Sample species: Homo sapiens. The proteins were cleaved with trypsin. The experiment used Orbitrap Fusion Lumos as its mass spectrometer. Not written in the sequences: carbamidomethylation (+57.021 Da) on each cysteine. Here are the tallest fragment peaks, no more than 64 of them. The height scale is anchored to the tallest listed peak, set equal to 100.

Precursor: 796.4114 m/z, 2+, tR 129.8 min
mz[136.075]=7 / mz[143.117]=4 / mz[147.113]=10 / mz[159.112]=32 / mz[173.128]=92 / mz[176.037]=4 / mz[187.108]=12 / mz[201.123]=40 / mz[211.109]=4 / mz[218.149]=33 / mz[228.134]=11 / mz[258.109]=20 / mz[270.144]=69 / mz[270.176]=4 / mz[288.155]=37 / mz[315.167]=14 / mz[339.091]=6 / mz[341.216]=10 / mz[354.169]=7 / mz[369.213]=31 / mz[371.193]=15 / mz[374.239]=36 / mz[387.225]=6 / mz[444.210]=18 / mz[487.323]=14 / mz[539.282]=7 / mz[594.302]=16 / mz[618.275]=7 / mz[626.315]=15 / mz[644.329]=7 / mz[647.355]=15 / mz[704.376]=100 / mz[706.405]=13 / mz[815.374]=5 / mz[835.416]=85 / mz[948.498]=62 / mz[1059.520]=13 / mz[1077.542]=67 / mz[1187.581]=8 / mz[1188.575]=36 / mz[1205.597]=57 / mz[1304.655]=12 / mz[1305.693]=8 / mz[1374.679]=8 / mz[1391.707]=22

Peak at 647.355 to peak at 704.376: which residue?
Gap of 57.021 observed, consistent with residue mass 57.021 for glycine (G).

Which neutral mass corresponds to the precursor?
Using (m/z − 1.00728) × 2, the mass is 1590.808 Da.

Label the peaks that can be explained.
147.113	y1
159.112	internal-SV-CO
173.128	a2
187.108	internal-SV
201.123	b2
218.149	y2
228.134	internal-VQ
258.109	internal-QE
270.144	b3-H2O
288.155	b3
315.167	internal-SVQ
341.216	internal-LGVA
369.213	b4-H2O
371.193	internal-QEL
374.239	y4
387.225	b4
444.210	internal-SVQE
487.323	y5
594.302	y11-H2O^2
626.315	b6-H2O
644.329	b6
647.355	y6
704.376	y7
835.416	y8
948.498	y9
1077.542	y10
1187.581	y11-H2O
1188.575	y11-NH3
1205.597	y11
1374.679	b13
1391.707	y13

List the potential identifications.
SISVQELMGCLGVAK (very high)

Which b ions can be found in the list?
b2, b3, b4, b6 and b13.

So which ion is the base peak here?
The ion observed at m/z 704.376 is y7. It represents the last 7 residues (GCLGVAK), charge 1+.

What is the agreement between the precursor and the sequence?
The error is -1.7 ppm relative to the theoretical m/z of 796.4128.

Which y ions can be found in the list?
y1, y2, y4, y5, y6, y7, y8, y9, y10, y11 and y13.